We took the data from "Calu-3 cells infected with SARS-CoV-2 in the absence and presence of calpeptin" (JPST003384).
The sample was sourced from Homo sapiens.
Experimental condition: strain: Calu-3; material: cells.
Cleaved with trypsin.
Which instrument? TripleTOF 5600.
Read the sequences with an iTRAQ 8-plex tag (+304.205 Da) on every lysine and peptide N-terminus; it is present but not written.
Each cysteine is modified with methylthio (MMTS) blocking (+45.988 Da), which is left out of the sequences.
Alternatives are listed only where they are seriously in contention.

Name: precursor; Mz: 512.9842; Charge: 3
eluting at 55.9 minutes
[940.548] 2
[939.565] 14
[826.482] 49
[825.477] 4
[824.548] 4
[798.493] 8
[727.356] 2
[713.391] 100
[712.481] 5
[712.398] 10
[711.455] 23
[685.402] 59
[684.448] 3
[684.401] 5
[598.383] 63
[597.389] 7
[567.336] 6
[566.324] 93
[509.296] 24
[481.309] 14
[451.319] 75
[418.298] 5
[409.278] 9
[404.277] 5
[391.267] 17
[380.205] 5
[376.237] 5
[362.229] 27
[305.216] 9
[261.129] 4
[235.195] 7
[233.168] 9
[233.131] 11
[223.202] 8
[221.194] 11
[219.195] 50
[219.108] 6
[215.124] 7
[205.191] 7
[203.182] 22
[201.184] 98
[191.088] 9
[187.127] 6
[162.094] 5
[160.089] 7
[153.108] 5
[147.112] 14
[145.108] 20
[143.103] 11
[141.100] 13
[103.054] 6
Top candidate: GFGFILFK
P(correct): 0.99
Competing matches: none
Mods: only the fixed ones
Share of listed intensity explained: 47%
Bond coverage: 7 of 7
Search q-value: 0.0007
Source protein: Heterogeneous nuclear ribonucleoprotein A/B (HNRNPAB, Q99729)
Neutral mass: 1535.931 Da
Fragment annotation: y1 at 451.32 | y2 at 598.38 | y4 at 824.55 | b1 at 362.23 | b2 at 509.30 | b3 at 566.32 | b4 at 713.39 | b5 at 826.48 | b6 at 939.57 | a2 at 481.31